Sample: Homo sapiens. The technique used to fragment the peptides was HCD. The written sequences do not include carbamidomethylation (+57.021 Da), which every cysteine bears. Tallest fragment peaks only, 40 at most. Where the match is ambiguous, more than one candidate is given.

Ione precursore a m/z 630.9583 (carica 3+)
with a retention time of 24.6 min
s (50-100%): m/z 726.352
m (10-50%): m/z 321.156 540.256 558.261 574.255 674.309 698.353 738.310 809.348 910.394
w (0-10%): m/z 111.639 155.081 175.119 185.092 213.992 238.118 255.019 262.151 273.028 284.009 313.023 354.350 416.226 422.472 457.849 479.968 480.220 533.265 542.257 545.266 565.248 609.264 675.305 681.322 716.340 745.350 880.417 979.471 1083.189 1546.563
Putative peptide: RENASPAPGTTAEEAM(ox)SR, secure
Mods: oxidation on M16
Elemental formula: C74H123N25O31S
Monoisotopic mass: 1889.8538 Da
Intensity explained: 72%
Source protein: Large proline-rich protein BAG6 (BAG6, P46379)
Position in protein: 969-986
Species: Homo sapiens
Observed mass: 1889.853 Da
Residues the ladder does not order: R1-S5, P6-A7, P8-G9, A15-M16
Assigned peaks:
y1	175.12
y2	262.15
y4	480.22
y5	609.26
y6	738.31
y7	809.35
y8	910.39
b5	558.26
b7	726.35
b9	880.42
y4-CH4SO	416.23
y5-CH4SO	545.27
y6-CH4SO	674.31
y7-CH4SO	745.35
y11-H2O^2+	574.26
b5-H2O	540.26
a7	698.35
PG internal	155.08
SP internal	185.09